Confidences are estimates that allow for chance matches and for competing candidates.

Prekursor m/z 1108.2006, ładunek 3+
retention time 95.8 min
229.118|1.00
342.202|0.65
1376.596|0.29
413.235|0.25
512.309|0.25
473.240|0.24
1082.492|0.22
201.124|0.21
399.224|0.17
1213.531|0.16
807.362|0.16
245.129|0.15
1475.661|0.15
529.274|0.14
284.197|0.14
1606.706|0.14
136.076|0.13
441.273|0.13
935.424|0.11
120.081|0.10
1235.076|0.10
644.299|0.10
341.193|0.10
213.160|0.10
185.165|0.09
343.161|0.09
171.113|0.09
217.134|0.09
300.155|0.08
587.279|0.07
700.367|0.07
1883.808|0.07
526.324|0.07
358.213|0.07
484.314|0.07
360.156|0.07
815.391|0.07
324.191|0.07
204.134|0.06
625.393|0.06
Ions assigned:
| m/z | ion |
|---|---|
| 204.134 | y2 +GK |
| 341.193 | y3 +H |
| 529.274 | y5 +ST |
| 644.299 | y6 +D |
| 807.362 | y7 +Y |
| 935.424 | y8 +Q |
| 1082.492 | y9 +F |
| 1213.531 | y10 +M |
| 1376.596 | y11 +Y |
| 1475.661 | y12 +V |
| 1606.706 | y13 +M |
| 1883.808 | y15 +NY |
| 1235.076 | y20^2 |
| 229.118 | b2 +VE |
| 342.202 | b3 +I |
| 441.273 | b4 +V |
| 512.309 | b5 +A |
| 625.393 | b6 +I |
| 324.191 | b3-18 |
| 201.124 | a2 |
| 484.314 | a5 |
| 171.113 | internal VA |
| 185.165 | internal IV-28 |
| 213.160 | internal IV |
| 217.134 | internal PF-28 |
| 245.129 | internal PF |
| 284.197 | internal IVA |
| 343.161 | internal IND |
| 358.213 | internal PFI |
| 360.156 | internal DPF |
| 473.240 | internal DPFI |
| 700.367 | internal PFIDLN |
| 120.081 | immonium F |
| 136.076 | immonium Y |
First choice: VEIVAINDPFIDLNYMVYMFQYDSTHGK
How sure: secure, 99%
Mods: none | Theoretical neutral mass: 3321.5726 Da | Precursor mass error: +2.2 ppm | Matched intensity: 89% | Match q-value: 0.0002 | Precursor neutral mass: 3321.580 Da | Residues the ladder does not order: V1-E2, N7-D8, P9-L13, N14-Y15, S24-T25, G27-K28

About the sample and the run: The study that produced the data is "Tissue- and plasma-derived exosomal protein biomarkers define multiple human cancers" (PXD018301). Species in the dataset: Homo sapiens and Mus musculus. Recorded for this sample: strain: AsPC-1 (pancreatic cancer cell line); material: exosomes from cell culture supernatant; extract: sequential ultracentrifugation, tryptic digest. Proteolytic enzyme: trypsin. Peptide fragmentation: HCD.